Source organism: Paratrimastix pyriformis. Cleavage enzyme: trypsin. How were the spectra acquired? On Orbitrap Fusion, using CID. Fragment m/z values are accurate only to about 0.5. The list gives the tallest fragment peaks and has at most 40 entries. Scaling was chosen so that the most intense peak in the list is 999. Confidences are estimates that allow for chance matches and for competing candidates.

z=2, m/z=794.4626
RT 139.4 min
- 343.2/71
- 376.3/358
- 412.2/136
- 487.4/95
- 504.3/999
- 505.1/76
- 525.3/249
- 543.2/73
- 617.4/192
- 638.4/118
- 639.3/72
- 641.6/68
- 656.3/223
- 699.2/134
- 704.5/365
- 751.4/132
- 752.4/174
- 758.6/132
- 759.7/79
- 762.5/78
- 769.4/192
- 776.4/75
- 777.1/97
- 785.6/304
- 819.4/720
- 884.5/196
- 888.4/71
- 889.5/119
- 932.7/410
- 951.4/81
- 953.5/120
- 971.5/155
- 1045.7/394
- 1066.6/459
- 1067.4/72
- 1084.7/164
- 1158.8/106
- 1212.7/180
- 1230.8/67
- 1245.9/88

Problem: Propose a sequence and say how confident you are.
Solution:
1. NDLSILLDSIQK[TMT6plex] - 0.99

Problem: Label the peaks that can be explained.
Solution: b3 at 343.2; y1 at 376.3; b4-H2O at 412.2; y2-NH3 at 487.4; y2 at 504.3; y2 M+1 at 505.1; b5-H2O at 525.3; b5 at 543.2; y3 at 617.4; b6-H2O at 638.4; b6 at 656.3; y4 at 704.5; b7-H2O at 751.4; b7-NH3 at 752.4; b7 at 769.4; parent-H2O++ at 785.6; y5 at 819.4; b8 at 884.5; y6 at 932.7; b9-H2O at 953.5; b9 at 971.5; y7 at 1045.7; b10-H2O at 1066.6; b10 at 1084.7; y8 at 1158.8; b11 at 1212.7; y9 at 1245.9